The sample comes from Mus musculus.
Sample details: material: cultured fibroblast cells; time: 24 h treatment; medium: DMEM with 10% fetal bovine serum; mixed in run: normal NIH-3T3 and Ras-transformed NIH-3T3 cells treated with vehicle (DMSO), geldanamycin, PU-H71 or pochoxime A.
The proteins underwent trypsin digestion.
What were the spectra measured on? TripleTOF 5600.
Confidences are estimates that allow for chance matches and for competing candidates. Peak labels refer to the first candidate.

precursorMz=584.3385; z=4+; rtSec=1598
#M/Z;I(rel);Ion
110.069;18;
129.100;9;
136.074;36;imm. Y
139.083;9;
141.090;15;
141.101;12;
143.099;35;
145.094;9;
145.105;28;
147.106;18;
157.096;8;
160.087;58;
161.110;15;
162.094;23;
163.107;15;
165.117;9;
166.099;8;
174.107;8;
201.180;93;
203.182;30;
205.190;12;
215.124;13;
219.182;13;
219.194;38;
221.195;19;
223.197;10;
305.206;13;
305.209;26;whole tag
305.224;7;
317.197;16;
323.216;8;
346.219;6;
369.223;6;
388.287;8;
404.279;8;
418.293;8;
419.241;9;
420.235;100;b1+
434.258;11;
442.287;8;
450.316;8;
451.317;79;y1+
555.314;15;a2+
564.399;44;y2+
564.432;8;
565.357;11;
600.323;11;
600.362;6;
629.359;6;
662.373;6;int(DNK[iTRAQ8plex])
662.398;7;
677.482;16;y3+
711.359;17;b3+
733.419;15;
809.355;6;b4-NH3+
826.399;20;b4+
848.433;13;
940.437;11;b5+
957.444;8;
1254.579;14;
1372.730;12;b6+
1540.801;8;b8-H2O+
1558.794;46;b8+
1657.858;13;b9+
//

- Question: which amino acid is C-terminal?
  That is lysine (K).

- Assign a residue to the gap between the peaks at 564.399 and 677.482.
  The spacing comes out at 113.083. That corresponds to leucine or isoleucine (L/I), residue mass 113.084.

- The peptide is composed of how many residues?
  Its length is 12 residues.

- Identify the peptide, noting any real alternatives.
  {"[iTRAQ8plex]-DYQDNK[iTRAQ8plex]ADVILK[iTRAQ8plex]": "99%"}

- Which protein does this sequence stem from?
  Eukaryotic translation initiation factor 1A, X-chromosomal (Eif1ax, Q8BMJ3), residues 83 to 94; number of other genes with the same peptide: 12.

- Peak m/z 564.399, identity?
  m/z 564.399 corresponds to y2+, i.e. the last 2 residues (LK), charge 1+.